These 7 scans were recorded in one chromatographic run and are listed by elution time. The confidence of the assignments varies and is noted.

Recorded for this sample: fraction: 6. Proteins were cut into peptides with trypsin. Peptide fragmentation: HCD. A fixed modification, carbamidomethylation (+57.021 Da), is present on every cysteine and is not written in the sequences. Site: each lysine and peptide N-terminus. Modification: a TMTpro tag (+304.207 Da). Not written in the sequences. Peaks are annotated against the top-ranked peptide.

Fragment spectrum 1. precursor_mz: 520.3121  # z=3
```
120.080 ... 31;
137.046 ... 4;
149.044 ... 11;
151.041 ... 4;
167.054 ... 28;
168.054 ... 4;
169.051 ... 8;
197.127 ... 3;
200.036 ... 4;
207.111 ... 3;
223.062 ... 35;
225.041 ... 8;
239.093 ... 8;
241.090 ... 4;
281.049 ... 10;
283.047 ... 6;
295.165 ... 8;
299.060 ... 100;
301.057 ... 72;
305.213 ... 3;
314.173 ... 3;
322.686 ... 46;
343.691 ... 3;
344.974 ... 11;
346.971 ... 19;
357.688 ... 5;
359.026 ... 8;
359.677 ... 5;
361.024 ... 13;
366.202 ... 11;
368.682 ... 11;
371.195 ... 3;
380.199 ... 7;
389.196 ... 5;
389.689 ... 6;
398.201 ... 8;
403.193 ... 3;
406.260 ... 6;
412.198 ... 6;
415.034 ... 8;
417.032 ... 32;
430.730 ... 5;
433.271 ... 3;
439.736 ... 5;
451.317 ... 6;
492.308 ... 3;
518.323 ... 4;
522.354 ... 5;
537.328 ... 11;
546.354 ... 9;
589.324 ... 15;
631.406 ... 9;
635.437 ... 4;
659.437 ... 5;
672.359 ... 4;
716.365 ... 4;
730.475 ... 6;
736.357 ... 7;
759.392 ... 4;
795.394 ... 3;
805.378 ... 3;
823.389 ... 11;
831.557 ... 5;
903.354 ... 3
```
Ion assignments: no assignments
Possible identities: not identified

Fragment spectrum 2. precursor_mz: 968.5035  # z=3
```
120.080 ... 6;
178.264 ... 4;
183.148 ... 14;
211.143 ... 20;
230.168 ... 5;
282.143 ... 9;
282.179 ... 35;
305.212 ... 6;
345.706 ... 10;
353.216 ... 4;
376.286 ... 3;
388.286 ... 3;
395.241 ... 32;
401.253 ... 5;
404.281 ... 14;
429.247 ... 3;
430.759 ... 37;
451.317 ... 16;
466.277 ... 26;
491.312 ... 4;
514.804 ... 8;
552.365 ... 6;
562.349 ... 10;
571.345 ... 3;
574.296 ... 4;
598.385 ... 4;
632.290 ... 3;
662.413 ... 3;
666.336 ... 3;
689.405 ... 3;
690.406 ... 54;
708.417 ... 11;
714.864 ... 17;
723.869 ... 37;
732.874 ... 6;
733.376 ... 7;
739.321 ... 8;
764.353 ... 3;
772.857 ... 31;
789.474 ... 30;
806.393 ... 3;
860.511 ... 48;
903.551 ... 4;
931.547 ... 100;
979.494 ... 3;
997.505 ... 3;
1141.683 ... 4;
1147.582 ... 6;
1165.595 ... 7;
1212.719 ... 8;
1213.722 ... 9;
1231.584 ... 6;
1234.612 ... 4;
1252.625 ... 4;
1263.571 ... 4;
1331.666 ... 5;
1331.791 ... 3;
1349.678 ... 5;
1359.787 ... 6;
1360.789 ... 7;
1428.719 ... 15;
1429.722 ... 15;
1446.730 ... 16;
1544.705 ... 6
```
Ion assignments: 120.08: immonium F, 183.15: int PL-CO, 211.14: int PL, 282.14: int PPS, 282.18: int APL, 305.21: cleaved tag, 353.22: int AAPL, 376.29: a(1), 404.28: b(1), 429.25: int PLAF, 451.32: y(1), 491.31: b(2), 552.37: y(2), 562.35: b(3), 632.29: y(9)++, 662.41: a(4), 690.41: b(4), 708.42: y(4)-H3PO4, 723.87: y(12)-H3PO4++, 772.86: y(12)++, 789.47: b(5), 806.39: y(4), 860.51: b(6), 903.55: a(7), 931.55: b(7), 997.51: y(7)-H3PO4, 1141.68: b(9), 1165.60: y(9)-H3PO4, 1212.72: b(10), 1213.72: b(10) M+1, 1252.63: y(10)-H3PO4, 1263.57: y(9), 1331.79: a(11), 1349.68: y(11)-H3PO4, 1359.79: b(11), 1360.79: b(11) M+1, 1446.73: y(12)-H3PO4, 1544.71: y(12)
Possible identities:
1. VSAQVAAPLAFPPSPASSDS(ph)STK, probability 0.55
2. VSAQVAAPLAFPPSPASSDSS(ph)TK, probability 0.40
Same sequence; the site is what is uncertain.

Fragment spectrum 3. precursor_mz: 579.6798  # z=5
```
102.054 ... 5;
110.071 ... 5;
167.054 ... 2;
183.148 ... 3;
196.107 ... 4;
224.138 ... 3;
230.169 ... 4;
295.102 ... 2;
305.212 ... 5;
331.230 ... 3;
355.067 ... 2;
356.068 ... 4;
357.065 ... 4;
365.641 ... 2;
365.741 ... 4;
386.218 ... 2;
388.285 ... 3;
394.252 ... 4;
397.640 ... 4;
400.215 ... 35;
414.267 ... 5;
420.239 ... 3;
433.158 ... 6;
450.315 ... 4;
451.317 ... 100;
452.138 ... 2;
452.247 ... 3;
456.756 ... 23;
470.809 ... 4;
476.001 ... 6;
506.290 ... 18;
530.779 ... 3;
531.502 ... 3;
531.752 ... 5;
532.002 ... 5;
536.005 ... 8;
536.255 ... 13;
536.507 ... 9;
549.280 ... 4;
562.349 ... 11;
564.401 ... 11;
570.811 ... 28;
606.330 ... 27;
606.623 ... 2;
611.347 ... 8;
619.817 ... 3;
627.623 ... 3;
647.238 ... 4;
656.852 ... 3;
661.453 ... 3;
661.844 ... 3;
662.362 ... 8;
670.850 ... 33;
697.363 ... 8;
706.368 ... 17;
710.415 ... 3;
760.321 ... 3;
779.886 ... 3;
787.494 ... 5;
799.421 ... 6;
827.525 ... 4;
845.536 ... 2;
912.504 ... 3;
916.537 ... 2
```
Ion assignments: no assignments
Possible identities: unassigned

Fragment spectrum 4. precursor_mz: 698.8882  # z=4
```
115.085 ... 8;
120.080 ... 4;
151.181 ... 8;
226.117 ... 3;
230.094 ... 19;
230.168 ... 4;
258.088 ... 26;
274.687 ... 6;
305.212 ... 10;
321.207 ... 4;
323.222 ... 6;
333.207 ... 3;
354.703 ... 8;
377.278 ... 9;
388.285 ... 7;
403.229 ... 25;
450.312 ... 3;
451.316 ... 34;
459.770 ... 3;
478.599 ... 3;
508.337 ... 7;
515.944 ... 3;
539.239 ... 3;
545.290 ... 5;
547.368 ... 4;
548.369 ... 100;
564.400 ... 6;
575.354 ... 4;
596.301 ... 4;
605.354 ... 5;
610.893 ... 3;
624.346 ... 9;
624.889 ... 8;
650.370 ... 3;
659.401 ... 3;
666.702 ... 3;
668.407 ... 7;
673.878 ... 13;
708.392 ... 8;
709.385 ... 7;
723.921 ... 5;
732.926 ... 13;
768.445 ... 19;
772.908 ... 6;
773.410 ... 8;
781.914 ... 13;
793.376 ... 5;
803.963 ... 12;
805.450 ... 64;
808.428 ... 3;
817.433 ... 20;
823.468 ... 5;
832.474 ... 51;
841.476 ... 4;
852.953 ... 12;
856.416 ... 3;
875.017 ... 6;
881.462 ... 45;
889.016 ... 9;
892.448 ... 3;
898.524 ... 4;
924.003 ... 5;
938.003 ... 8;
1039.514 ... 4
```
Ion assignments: 230.09: int PC-CO, 258.09: int PC, 274.69: y(2)++, 305.21: cleaved tag, 354.70: y(3)++, 403.23: y(4)++, 451.32: y(1), 459.77: y(5)++, 548.37: y(2), 575.35: b(5)-H3PO4++, 624.35: b(5)++, 624.89: b(6)-H3PO4++, 668.41: b(7)-H3PO4++, 673.88: b(6)++, 708.39: y(3), 732.93: b(8)-H3PO4++, 768.45: b(9)-H3PO4++, 772.91: b(8)-H2O++, 773.41: b(8)-H2O++ M+1, 781.91: b(8)++, 803.96: b(10)-H3PO4++, 805.45: y(4), 808.43: b(9)-H2O++, 817.43: b(9)++, 832.47: b(11)-H3PO4++, 852.95: b(10)++, 881.46: b(11)++, 889.02: b(12)-H3PO4++, 938.00: b(12)++
Possible identities:
1. KIS(ph)TEVSEAAGLLPCPK, probability 0.65
2. KIST(ph)EVSEAAGLLPCPK, probability 0.35
Same sequence; the site is what is uncertain.

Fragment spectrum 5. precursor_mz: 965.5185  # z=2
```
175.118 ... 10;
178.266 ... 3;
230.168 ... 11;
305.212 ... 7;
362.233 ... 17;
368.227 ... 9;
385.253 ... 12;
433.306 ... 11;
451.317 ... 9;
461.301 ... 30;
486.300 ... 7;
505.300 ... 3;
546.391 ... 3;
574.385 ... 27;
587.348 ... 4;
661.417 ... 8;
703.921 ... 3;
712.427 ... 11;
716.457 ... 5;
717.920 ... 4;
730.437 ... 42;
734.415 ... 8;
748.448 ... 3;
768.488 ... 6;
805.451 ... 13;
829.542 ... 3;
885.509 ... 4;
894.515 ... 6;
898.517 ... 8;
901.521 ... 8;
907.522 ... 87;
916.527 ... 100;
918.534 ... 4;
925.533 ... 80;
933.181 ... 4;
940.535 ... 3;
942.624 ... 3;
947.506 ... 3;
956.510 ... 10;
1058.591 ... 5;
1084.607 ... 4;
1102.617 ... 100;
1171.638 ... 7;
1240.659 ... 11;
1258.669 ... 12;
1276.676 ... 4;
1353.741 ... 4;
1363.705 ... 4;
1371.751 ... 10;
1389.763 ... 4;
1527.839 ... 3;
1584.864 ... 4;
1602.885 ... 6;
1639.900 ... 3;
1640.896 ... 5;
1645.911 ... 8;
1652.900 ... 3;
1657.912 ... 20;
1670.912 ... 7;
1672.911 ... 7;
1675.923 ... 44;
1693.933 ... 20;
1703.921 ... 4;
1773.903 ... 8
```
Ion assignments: 175.12: y(1), 305.21: cleaved tag, 362.23: b(1), 368.23: y(3)-NH3, 385.25: y(3), 433.31: a(2), 461.30: b(2), 486.30: y(4), 546.39: a(3), 574.39: b(3), 587.35: y(5), 661.42: b(4), 730.44: b(5)-H3PO4, 734.42: y(6), 805.45: y(7), 916.53: p-H3PO4++, 918.53: y(8), 956.51: p-H2O++, 1084.61: y(10)-H2O, 1102.62: y(10), 1171.64: y(11)-H3PO4, 1258.67: y(12)-H3PO4, 1371.75: y(13)-H3PO4
Possible identities:
1. GVLSS(ph)PSLAFTTPIR, probability 0.98

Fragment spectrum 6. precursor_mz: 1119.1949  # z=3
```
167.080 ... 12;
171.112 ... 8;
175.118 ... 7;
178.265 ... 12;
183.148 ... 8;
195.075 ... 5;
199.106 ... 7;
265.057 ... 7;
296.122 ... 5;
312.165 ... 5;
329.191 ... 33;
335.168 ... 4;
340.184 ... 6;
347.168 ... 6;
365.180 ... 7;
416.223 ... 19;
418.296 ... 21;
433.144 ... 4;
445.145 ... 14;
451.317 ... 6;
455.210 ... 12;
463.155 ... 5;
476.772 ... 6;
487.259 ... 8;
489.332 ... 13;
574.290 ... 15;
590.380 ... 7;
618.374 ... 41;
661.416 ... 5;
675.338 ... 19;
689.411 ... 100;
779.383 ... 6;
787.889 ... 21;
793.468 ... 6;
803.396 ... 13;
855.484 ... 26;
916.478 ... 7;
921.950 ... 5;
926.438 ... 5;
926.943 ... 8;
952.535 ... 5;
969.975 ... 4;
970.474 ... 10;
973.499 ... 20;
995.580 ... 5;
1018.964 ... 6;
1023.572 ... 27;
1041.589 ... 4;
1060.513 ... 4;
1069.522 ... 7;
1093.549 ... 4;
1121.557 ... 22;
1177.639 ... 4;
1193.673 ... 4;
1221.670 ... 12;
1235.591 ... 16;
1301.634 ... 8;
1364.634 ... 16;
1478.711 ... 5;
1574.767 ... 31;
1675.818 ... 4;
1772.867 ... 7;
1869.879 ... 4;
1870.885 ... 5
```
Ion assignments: 171.11: int GL, 175.12: y(1), 199.11: int PT, 265.06: int PS(ph), 312.17: y(3)-NH3, 329.19: y(3), 340.18: int PLE, 416.22: y(4), 418.30: b(1), 433.14: int APS(ph)P, 455.21: int PLED, 463.16: int PTPS(ph), 487.26: y(5), 489.33: b(2), 574.29: y(6), 590.38: a(3), 618.37: b(3), 661.42: a(4), 675.34: y(7), 689.41: b(4), 787.89: y(15)++, 803.40: y(8), 855.48: b(6)-H3PO4, 916.48: y(9), 952.54: b(7)-H3PO4, 969.98: y(19)-H3PO4++, 973.50: y(10), 1018.96: y(19)++, 1023.57: b(8)-H3PO4, 1093.55: a(8), 1121.56: b(8), 1221.67: b(10)-H3PO4, 1235.59: y(12), 1301.63: b(10)-H2O, 1364.63: y(13), 1574.77: y(15), 1675.82: y(16), 1772.87: y(17)
Possible identities:
1. LAEAPS(ph)PAPTPS(ph)PTPLEDFGLQTSASPGR, probability 0.85
2. LAEAPS(ph)PAPTPSPT(ph)PLEDFGLQTSASPGR, probability 0.10
Same sequence; the site is what is uncertain.
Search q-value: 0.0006

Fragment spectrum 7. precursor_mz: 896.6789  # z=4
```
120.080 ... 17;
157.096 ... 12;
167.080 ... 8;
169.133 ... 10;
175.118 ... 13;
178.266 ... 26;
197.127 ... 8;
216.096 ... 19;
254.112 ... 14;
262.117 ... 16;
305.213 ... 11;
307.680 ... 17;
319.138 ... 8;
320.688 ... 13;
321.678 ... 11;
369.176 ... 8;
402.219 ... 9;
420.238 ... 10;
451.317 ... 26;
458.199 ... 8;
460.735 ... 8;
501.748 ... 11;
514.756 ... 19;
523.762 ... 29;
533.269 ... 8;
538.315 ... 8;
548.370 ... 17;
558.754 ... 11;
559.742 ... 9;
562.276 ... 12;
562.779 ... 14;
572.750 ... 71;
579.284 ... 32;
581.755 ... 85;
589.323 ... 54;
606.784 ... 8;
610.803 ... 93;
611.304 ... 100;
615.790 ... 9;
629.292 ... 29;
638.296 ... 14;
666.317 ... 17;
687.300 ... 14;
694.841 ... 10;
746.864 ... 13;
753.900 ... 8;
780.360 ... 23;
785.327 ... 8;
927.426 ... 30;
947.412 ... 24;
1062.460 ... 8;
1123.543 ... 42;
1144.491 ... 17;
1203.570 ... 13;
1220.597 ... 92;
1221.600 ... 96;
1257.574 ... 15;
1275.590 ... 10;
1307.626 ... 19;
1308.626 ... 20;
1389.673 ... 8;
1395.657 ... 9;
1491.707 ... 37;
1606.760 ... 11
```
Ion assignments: 120.08: immonium F, 175.12: y(1), 305.21: cleaved tag, 319.14: int GFN, 369.18: int PSSP, 562.28: y(10)++, 562.78: y(10)++ M+1, 579.28: y(5), 589.32: b(4)-H3PO4, 610.80: y(11)++, 611.30: y(11)++ M+1, 666.32: y(6), 687.30: b(4), 780.36: y(7), 927.43: y(8), 947.41: b(6), 1123.54: y(10), 1144.49: b(8)-H2O, 1203.57: y(11)-NH3, 1220.60: y(11), 1221.60: y(11) M+1, 1257.57: b(9)-H2O, 1275.59: b(9), 1307.63: y(12), 1308.63: y(12) M+1, 1491.71: y(14)
Possible identities:
1. GGTS(ph)PYNTLIAESVGFNPSSPPVFNSPGSYR, probability 0.45
2. GGTSPY(ph)NTLIAESVGFNPSSPPVFNSPGSYR, probability 0.25
3. GGT(ph)SPYNTLIAESVGFNPSSPPVFNSPGSYR, probability 0.10
4. anything else, probability 0.20
Same sequence; the site is what is uncertain.